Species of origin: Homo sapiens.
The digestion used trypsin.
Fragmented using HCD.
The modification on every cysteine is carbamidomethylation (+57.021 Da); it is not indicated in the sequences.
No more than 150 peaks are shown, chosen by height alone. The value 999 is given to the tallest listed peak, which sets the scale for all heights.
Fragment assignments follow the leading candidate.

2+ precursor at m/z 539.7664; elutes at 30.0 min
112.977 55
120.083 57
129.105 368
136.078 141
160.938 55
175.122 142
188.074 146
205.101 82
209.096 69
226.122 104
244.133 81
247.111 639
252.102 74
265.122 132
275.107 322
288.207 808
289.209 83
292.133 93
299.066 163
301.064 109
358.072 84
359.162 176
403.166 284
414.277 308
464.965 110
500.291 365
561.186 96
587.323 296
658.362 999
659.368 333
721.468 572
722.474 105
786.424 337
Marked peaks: 175.122 -> y1; 288.207 -> y2; 500.291 -> y4; 587.323 -> y5; 658.362 -> y6; 786.424 -> y7; 275.107 -> b2-H2O; 403.166 -> b3-H2O; 265.122 -> a2; 292.133 -> int(YQ); 136.078 -> Imm-Y; 289.209 -> y2 M+1; 659.368 -> y6 M+1
ID: (+42.01)-SYQASPDLR, probability 99%
Mods: acetylation on the N-terminus
Formula: C46H71N13O17
Theoretical neutral mass: 1077.5091 Da
Mass error: +8.5 ppm
Protein's organism: Homo sapiens
Neutral mass: 1077.518 Da
Stretches of unproven order: S1-Y2, P6-D7